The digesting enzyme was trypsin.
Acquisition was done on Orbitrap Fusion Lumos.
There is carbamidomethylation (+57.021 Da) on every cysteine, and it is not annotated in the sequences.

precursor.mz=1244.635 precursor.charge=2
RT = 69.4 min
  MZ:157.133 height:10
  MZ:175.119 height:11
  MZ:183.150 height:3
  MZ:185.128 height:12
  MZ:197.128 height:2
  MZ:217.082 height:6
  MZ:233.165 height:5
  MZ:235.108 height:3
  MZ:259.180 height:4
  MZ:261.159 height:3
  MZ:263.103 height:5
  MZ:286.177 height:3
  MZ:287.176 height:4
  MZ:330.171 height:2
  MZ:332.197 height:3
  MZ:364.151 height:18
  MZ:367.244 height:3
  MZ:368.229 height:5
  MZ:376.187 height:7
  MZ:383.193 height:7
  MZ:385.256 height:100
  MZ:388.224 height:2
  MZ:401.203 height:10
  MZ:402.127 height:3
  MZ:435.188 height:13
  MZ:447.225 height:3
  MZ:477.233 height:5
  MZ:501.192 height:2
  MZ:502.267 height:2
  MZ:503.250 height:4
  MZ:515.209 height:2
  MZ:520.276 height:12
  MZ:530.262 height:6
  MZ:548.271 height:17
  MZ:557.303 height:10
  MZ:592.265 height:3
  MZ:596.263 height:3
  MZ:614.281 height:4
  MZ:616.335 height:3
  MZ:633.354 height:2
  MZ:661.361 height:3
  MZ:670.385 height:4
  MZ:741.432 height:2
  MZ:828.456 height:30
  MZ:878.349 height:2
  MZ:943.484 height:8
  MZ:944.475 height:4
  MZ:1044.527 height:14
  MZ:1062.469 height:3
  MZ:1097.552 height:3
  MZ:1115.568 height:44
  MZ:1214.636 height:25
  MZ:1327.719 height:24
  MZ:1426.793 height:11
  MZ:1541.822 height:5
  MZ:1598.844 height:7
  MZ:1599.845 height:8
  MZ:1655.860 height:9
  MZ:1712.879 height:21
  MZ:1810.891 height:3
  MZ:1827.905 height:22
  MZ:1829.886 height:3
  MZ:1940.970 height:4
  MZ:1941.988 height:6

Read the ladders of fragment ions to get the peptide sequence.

The precursor m/z of 1244.635 at charge 2+ translates to a neutral mass of 2487.255 Da.

y series from the C-terminal end, starting value H2O + H+ (19.018):
y1 175.119: +156.101 = R
y3 385.256: +210.137 = a mass that would fit L/I + P
y5 557.303: +172.047 = a mass that would fit D + G
y6 670.385: +113.082 = L/I
y7 741.432: +71.047 = A
y8 828.456: +87.024 = S
y9 943.484: +115.028 = a gap consistent with D
y10 1044.527: +101.043 = T
y11 1115.568: +71.041 = A
y12 1214.636: +99.068 = V
y13 1327.719: +113.083 = L/I
y14 1426.793: +99.074 = V
y15 1541.822: +115.029 = a gap consistent with D
y16 1598.844: +57.022 = G
y17 1655.860: +57.016 = G
y18 1712.879: +57.019 = G
y19 1827.905: +115.026 = D
From the end of the y ladder to the whole peptide (MH+): 660.36 = a stretch that the mass alone does not identify

b series (read from the N-terminus; start 1.007, a proton):
b2 185.128: +184.121 = a mass that would fit A + L/I
b3 286.177: +101.049 = T
b4 401.203: +115.026 = D
b5 548.271: +147.068 = F
b6 661.361: +113.090 = L/I
b 1062.469: +401.108 = a stretch that the mass alone does not identify

From these steps alone: <gap 184.121>TDFLDGGG<gap 115.029>VLVAT<gap 115.028>SAL<gap 172.047><gap 210.137>R. Leu and Ile weigh the same, so both are written L.

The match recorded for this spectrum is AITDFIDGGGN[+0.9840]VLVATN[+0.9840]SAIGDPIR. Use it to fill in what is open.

- AI: calculated 184.121, observed 184.121
- N[+0.9840]: calculated 115.027, observed 115.029
- N[+0.9840]: calculated 115.027, observed 115.028
- GD: calculated 172.048, observed 172.047
- PI: calculated 210.137, observed 210.137
Total: 2487.249 Da calculated, 2487.255 Da from the precursor.

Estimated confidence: high
Peak annotations:
157.133	a2
175.119	y1
185.128	b2
217.082	TD internal
233.165	FI-CO internal
235.108	DF-CO internal
261.159	FI internal
263.103	DF internal
286.177	b3
364.151	TDF internal
367.244	y3-H2O
368.229	y3-NH3
376.187	DFI internal
383.193	b4-H2O
385.256	y3
401.203	b4
477.233	ITDF internal
520.276	a5
530.262	b5-H2O
548.271	b5
557.303	y5
661.361	b6
670.385	y6
741.432	y7
828.456	y8
943.484	y9
1044.527	y10
1062.469	b11
1097.552	y11-H2O
1115.568	y11
1214.636	y12
1327.719	y13
1426.793	y14
1541.822	y15
1598.844	y16
1599.845	y16 13C
1655.860	y17
1712.879	y18
1810.891	y19-NH3
1827.905	y19